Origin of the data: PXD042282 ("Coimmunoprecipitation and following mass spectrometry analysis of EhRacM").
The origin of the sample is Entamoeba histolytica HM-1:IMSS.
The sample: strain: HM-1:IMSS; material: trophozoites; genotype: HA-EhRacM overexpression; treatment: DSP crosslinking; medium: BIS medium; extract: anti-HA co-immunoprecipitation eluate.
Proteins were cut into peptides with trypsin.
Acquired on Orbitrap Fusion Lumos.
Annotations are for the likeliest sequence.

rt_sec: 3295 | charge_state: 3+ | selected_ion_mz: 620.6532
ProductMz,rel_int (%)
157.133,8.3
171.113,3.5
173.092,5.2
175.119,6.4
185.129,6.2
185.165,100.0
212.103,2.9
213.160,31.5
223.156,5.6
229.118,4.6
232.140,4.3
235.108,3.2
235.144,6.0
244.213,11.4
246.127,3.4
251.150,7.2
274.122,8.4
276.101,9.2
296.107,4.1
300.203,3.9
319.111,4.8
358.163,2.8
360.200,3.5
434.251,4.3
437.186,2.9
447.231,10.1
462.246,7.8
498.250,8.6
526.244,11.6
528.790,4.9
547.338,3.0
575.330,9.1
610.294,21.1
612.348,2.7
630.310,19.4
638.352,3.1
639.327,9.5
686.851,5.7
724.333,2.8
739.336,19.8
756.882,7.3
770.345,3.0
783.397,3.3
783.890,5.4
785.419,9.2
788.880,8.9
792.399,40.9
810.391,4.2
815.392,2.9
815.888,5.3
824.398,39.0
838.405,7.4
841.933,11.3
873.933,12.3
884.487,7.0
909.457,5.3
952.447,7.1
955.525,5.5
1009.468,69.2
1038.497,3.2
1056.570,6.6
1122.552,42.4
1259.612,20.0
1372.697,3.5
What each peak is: 175.12 y1 +R, 232.14 y2 +G, 360.20 y3 +Q, 447.23 y4 +S, 610.29 y5 +Y, 739.34 y6 +E, 838.41 y7 +V, 952.45 y8 +N, 1009.47 y9 +G, 1122.55 y10 +L, 1259.61 y11 +H, 630.31 y11++, 1372.70 y12 +L, 686.85 y12++, 788.88 y14++ +GM(+15.99), 824.40 y15++ +A, 873.93 y16++ +V, 213.16 b2 +IV, 756.88 y14-CH4SO++, 792.40 y15-CH4SO++, 815.39 y15-H2O++, 815.89 y15-NH3++, 841.93 y16-CH4SO++, 185.17 a2, 171.11 internal VA, 223.16 internal LH-CO, 229.12 internal VE, 251.15 internal LH, 276.10 internal AGM(+15.99)
ID: IVAGM(+15.99)LHLGNVEYSQGR (firm)
Modified residues: oxidation on M5
Molecular formula: C80H130N24O25S
Calculated monoisotopic mass: 1858.9360 Da
Cleavages seen: 15 of 16
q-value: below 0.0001
From protein: Myosin heavy chain (EHI_110180, C4LU72)
Protein positions: 369-385
Taxon: Entamoeba histolytica
Precursor neutral mass: 1858.938 Da
Order not shown by the fragments: G4-M5